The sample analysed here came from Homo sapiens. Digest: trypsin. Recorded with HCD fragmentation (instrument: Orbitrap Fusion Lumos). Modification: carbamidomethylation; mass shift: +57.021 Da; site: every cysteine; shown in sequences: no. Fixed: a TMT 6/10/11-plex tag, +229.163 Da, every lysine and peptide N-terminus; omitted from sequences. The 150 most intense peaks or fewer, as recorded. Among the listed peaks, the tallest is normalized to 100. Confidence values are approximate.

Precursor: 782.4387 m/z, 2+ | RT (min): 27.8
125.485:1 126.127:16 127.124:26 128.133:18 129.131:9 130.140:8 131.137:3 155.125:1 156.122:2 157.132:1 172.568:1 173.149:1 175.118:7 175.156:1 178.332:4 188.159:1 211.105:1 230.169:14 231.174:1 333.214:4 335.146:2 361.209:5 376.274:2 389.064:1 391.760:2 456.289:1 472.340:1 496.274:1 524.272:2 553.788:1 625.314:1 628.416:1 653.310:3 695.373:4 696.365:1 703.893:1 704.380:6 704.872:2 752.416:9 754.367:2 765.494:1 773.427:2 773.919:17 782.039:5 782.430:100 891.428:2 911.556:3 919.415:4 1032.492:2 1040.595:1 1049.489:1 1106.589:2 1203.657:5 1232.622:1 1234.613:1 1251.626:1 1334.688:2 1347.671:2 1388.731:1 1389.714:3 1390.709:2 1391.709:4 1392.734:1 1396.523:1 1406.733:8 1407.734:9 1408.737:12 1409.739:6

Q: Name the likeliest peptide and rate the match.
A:
#1 MYEEHLKR - 99%

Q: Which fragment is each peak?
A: 175.118 is y1+; 391.760 is y4++; 911.556 is y5+; 1040.595 is y6+; 1203.657 is y7+; 361.209 is b1+; 524.272 is b2+; 653.310 is b3+; 919.415 is b5+; 1032.492 is b6+; 695.373 is b7++; 765.494 is y4-NH3+; 333.214 is a1+; 496.274 is a2+; 625.314 is a3+; 773.427 is precursor-H2O++; 773.919 is precursor-NH3++; 782.430 is precursor++; 230.169 is whole tag; 126.127 is tag reporter; 127.124 is tag reporter; 128.133 is tag reporter; 129.131 is tag reporter; 130.140 is tag reporter; 131.137 is tag reporter; 231.174 is whole tag 13C

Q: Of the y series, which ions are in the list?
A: y1, y4, y5, y6 and y7.

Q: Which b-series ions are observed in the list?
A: b1, b2, b3, b5, b6 and b7.